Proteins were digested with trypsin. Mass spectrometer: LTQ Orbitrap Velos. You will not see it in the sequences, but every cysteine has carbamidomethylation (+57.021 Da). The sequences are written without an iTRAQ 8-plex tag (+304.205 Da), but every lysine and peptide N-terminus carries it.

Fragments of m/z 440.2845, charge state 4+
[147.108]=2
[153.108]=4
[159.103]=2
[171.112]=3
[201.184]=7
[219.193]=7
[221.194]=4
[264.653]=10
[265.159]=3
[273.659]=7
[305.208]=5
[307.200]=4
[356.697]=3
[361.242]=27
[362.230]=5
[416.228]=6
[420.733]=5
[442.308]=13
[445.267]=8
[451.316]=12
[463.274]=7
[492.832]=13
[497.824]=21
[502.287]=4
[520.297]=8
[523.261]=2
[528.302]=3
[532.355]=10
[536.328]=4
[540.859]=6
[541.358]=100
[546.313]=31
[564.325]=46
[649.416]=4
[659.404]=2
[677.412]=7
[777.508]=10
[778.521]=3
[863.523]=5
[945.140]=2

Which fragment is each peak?
451.32 y1+, 442.31 y2++, 492.83 y3++, 541.36 y4++, 361.24 y4+++, 362.23 b1+, 463.27 b2+, 564.33 b3+, 677.41 b4+, 532.36 y4-H2O++, 445.27 b2-H2O+, 546.31 b3-H2O+, 659.40 b4-H2O+, 536.33 a3+, 649.42 a4+, 305.21 intact tag

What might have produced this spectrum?
  GTTIPTKK [firm]